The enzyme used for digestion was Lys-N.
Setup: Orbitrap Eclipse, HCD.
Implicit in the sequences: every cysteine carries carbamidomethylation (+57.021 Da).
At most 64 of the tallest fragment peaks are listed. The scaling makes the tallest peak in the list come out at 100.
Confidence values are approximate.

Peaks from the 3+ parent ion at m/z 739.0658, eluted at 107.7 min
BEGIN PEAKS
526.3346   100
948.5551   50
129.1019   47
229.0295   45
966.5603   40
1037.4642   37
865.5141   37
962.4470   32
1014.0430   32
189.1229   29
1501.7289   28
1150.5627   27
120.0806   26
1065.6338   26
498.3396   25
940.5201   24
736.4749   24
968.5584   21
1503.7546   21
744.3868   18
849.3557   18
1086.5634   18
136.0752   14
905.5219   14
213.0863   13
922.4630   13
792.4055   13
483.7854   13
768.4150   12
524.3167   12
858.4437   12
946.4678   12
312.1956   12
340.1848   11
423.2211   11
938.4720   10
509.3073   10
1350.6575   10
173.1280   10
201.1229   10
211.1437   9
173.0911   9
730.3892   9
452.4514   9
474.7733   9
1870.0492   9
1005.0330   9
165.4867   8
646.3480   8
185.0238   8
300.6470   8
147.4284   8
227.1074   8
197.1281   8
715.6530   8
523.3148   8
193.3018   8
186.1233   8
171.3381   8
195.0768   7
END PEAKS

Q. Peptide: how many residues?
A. Peptide length = 20 residues.

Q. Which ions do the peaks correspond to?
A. 173.1280 int TV-CO; 186.1233 b2; 189.1229 y2; 197.1281 int VP; 201.1229 int TV; 211.1437 int PL; 312.1956 b6++; 340.1848 int PLE; 474.7733 b9-H2O++; 483.7854 b9++; 498.3396 a5; 509.3073 b5-NH3; 524.3167 b10-H2O++; 526.3346 b5; 736.4749 b7; 865.5141 b8; 922.4630 y8; 940.5201 b17++; 948.5551 b9-H2O; 966.5603 b9; 1005.0330 b18-H2O++; 1014.0430 b18++; 1037.4642 y9; 1065.6338 b10; 1086.5634 y10-CH4SO; 1150.5627 y10; 1350.6575 y12

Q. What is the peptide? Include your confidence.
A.
  KGQLVPLETVLDMLRDAM[+15.9949]VA (prob. 95%)

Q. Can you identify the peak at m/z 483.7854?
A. m/z: 483.7854 | Ion: b9++ | Description: the first 9 residues (KGQLVPLET), charge 2+

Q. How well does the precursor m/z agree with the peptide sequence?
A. The m/z should be 739.0657 in theory, so the error is +0.2 ppm.

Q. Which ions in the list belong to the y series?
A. y2, y8, y9, y10 and y12.